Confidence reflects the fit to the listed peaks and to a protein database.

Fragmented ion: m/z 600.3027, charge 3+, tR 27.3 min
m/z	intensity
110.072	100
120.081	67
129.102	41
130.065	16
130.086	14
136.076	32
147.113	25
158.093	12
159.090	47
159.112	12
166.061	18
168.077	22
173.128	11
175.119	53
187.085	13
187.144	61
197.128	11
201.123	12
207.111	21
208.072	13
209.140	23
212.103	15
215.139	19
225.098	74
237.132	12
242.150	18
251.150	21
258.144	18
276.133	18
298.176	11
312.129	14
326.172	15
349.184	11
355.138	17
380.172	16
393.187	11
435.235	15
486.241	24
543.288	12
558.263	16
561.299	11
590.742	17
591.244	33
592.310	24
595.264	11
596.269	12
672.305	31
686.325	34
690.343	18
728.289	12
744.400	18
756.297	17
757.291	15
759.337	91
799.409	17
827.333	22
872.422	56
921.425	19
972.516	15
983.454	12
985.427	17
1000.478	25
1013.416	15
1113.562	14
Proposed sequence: SHSVFQLQISGEHSSR
Assignment confidence: high
Modifications: none
Error: +5.8 ppm
Bond coverage: 11 of 15
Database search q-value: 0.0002
From protein: Kinesin-like protein KIFC1 (KIFC1, Q9BW19)
Neutral mass: 1797.886 Da
Order taken from the database: S1-H2, V4-F5, G11-E12
Ion assignments:
110.072	100	immonium H
120.081	67	immonium F
129.102	41	n/a
130.065	16	n/a
130.086	14	n/a
136.076	32	n/a
147.113	25	n/a
158.093	12	y1-NH3
159.090	47	n/a
159.112	12	n/a
166.061	18	n/a
168.077	22	n/a
173.128	11	IS-CO internal
175.119	53	y1
187.085	13	n/a
187.144	61	n/a
197.128	11	n/a
201.123	12	IS internal
207.111	21	n/a
208.072	13	n/a
209.140	23	n/a
212.103	15	n/a
215.139	19	n/a
225.098	74	b2
237.132	12	n/a
242.150	18	QL internal
251.150	21	n/a
258.144	18	ISG internal
276.133	18	FQ internal
298.176	11	n/a
312.129	14	b3
326.172	15	n/a
349.184	11	y3
355.138	17	n/a
380.172	16	y7++
393.187	11	b4-H2O
435.235	15	n/a
486.241	24	y4
543.288	12	n/a
558.263	16	b5
561.299	11	n/a
590.742	17	n/a
591.244	33	n/a
592.310	24	n/a
595.264	11	n/a
596.269	12	n/a
672.305	31	y6
686.325	34	b6
690.343	18	n/a
728.289	12	n/a
744.400	18	n/a
756.297	17	n/a
757.291	15	n/a
759.337	91	y7
799.409	17	b7
827.333	22	n/a
872.422	56	y8
921.425	19	n/a
972.516	15	n/a
983.454	12	y9-NH3
985.427	17	n/a
1000.478	25	y9
1013.416	15	n/a
1113.562	14	y10

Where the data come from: The sample material stems from Homo sapiens. Cleaved with trypsin. Fragment spectra were generated by HCD and measured on Q Exactive.